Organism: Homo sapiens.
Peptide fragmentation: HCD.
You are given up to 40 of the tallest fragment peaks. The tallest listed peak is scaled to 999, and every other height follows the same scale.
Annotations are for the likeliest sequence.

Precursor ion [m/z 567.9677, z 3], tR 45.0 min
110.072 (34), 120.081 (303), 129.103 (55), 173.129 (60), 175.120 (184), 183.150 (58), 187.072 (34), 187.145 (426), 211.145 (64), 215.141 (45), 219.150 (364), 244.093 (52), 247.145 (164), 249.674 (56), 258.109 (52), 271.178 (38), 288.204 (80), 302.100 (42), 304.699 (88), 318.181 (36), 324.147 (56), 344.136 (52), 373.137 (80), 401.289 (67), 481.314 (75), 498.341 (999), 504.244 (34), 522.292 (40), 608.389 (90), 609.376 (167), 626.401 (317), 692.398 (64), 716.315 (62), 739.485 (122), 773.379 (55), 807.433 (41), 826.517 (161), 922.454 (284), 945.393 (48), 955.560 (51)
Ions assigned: 175.120 y(1), 288.204 y(2), 401.289 y(3), 498.341 y(4), 249.674 y(4)++, 626.401 y(5), 739.485 y(6), 826.517 y(7), 955.560 y(8), 247.145 b(2), 318.181 b(3), 504.244 b(5), 271.178 y(2)-NH3, 481.314 y(4)-NH3, 609.376 y(5)-NH3, 945.393 b(9)-H2O, 219.150 a(2), 183.150 internal PL-CO, 187.072 internal GE, 211.145 internal PL, 244.093 internal DQ, 258.109 internal QE, 302.100 internal GED, 373.137 internal EDQ, 120.081 Imm-F
Putative peptide: FVAGEDQESIQPLLR (prob. 99%)
PTMs: none; Mass error: +4.6 ppm; Share of listed intensity explained: 72%; Backbone bonds with an ion: 11 of 14; Protein's organism: Homo sapiens; Order taken from the database: F1-V2, G4-E5, D6-Q7